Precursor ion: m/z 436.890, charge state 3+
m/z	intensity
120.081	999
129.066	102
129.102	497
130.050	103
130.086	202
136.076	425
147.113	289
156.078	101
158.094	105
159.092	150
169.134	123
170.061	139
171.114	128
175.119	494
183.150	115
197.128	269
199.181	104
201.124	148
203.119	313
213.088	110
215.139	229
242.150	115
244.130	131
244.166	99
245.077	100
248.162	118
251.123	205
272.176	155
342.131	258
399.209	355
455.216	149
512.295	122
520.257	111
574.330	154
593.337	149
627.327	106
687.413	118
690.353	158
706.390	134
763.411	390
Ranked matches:
1. PDEILNDISHR | confident, 99%
Modifications: none
Intensity explained: 21%
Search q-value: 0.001
Peak identities: 158.09 = y1-NH3 | 175.12 = y1 | 213.09 = b2 | 342.13 = b3 | 399.21 = y3 | 455.22 = b4 | 512.30 = y4 | 627.33 = y5

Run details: Sample source (organism): Sporothrix sp. Digestion: trypsin. Spectra from Orbitrap Exploris 480, fragmentation method HCD.